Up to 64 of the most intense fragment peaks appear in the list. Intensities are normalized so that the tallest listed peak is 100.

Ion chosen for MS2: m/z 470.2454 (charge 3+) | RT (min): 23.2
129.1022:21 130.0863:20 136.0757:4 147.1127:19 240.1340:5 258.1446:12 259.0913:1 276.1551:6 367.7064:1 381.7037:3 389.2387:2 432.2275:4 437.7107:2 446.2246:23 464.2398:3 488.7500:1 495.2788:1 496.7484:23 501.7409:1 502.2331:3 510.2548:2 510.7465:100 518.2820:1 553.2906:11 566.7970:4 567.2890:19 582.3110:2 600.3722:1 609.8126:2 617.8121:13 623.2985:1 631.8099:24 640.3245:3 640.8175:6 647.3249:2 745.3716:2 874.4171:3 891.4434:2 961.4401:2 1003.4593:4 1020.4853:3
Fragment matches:
m/z 147.11: y(1) +K
m/z 276.16: y(2) +E
m/z 389.24: y(3) +I
m/z 518.28: y(4) +E
m/z 647.32: y(5) +E
m/z 381.70: b(6)++
m/z 891.44: b(7) +E
m/z 446.22: b(7)++
m/z 1020.49: b(8) +E
m/z 510.75: b(8)++
m/z 567.29: b(9)++ +I
m/z 631.81: b(10)++ +E
m/z 129.10: y(1)-H2O
m/z 130.09: y(1)-NH3
m/z 258.14: y(2)-H2O
m/z 617.81: y(10)-H2O++
m/z 495.28: b(4)-NH3
m/z 582.31: b(5)-NH3
m/z 745.37: b(6)-NH3
m/z 874.42: b(7)-NH3
m/z 437.71: b(7)-NH3++
m/z 1003.46: b(8)-NH3
m/z 501.74: b(8)-H2O++
m/z 502.23: b(8)-NH3++
m/z 623.30: b(10)-NH3++
m/z 464.24: precursor-H2O+++
m/z 259.09: int EE
m/z 136.08: immonium Y
Peptide call: RRAQSYEEIEK
Probability correct: 0.99
Other contenders: n/a
Formula: C59H97N19O21
Calculated mass: 1407.7106 Da
Error: +2.6 ppm
Cleavages seen: 5 of 10
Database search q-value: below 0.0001
Residues the ladder does not order: R1-Y6

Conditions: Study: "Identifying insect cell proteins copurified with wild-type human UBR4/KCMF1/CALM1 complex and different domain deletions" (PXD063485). Origin (species): Trichoplusia ni. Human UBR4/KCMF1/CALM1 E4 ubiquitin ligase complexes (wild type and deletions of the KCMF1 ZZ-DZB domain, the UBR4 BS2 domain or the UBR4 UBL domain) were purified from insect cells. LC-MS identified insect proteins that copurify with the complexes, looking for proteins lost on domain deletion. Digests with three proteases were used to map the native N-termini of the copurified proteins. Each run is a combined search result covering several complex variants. Experimental condition: strain: High Five cells; material: purified recombinant human UBR4/KCMF1/CALM1 complex with copurified insect proteins; extract: HisTrap affinity and size-exclusion purification. Protease for the digest: trypsin. Peptides were fragmented with HCD and the spectra were recorded on Orbitrap Exploris 480.